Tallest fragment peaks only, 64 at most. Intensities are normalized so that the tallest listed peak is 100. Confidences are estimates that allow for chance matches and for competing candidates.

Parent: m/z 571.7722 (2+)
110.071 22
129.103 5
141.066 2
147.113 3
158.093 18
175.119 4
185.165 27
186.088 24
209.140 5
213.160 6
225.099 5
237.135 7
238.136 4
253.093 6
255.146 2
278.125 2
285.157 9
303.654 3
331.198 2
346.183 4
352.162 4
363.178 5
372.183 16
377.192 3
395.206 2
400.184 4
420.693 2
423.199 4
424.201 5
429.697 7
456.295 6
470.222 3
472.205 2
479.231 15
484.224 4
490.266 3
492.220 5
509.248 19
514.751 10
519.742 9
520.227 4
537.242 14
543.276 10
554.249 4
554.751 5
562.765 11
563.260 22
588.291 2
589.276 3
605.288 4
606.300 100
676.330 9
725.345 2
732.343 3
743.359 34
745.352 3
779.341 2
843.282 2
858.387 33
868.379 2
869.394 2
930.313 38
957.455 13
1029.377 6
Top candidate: NAVDHPYGGGR
Match confidence: secure
Alternatives: n/a
Modified residues: none | Formula: C48H71N17O16 | Error: +3.0 ppm | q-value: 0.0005 | Species: Methanococcus maripaludis
Peaks accounted for: 110.07 imm H, 158.09 a2, 175.12 y1, 186.09 b2, 225.10 internal DH-CO, 253.09 internal DH, 285.16 b3, 303.65 y6^2, 346.18 y4, 352.16 internal VDH, 372.18 y7^2, 400.18 b4, 420.69 y8-H2O^2, 423.20 internal AVDH, 429.70 y8^2, 470.22 y9-H2O^2, 479.23 y9^2, 492.22 y5-NH3, 509.25 y5, 514.75 y10^2, 537.24 b5, 562.77 precursor-H2O^2, 563.26 precursor-NH3^2, 589.28 y6-NH3, 606.30 y6, 743.36 y7, 779.34 b7-H2O, 858.39 y8, 957.46 y9

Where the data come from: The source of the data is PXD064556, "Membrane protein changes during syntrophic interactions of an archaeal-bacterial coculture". Species listed for the study: Nitratidesulfovibrio vulgaris str. Hildenborough and Methanococcus maripaludis S2. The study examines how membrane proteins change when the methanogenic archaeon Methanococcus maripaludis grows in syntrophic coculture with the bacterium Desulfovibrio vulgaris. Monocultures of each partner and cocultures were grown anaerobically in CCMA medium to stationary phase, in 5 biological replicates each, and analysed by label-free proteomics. The sample: treatment: monoculture; material: whole cells; medium: CCMA medium, anaerobic, 37 °C; time: stationary phase. The protease used was trypsin. Acquisition details: instrument Orbitrap Exploris 480, fragmentation HCD.